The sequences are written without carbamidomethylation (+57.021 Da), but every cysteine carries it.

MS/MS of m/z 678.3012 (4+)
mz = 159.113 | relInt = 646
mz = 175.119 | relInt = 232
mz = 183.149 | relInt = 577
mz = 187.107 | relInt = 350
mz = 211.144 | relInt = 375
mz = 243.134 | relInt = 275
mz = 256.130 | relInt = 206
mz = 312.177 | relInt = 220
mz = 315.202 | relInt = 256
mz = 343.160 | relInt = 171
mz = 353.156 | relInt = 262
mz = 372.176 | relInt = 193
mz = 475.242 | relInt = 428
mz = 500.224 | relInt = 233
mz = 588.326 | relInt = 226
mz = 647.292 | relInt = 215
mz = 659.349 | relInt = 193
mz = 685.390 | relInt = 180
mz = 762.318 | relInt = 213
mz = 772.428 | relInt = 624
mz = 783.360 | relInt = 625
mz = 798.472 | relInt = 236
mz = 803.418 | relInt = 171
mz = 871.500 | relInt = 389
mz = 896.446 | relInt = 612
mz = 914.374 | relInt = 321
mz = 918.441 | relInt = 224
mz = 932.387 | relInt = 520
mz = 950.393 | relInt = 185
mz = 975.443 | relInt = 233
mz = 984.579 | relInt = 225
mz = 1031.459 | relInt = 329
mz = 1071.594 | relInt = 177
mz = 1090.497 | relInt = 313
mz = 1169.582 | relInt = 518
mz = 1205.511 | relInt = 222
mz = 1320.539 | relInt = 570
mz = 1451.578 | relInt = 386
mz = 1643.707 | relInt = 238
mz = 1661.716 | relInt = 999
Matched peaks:
y1: 175.119
y2: 312.177
y3: 475.242
y4: 588.326
y6: 803.418
y7: 918.441
y9: 1090.497
y10: 1205.511
y11: 1320.539
y12: 1451.578
y14: 1661.716
b3: 353.156
b4: 500.224
b5: 647.292
b6: 762.318
b8: 950.393
y14-18: 1643.707
b8-18: 932.387
b9-18: 1031.459
int. SV-28: 159.113
int. PL-28: 183.149
int. SV: 187.107
int. PL: 211.144
Best candidate: SQHFFDTSVPLMDDGDDNTLYHR
Estimated probability: 99%
Other contenders: none
Modifications: none
Calculated mass: 2709.1765 Da
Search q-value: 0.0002

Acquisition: The proteins had been digested by trypsin. The spectra were recorded on Orbitrap Fusion Lumos.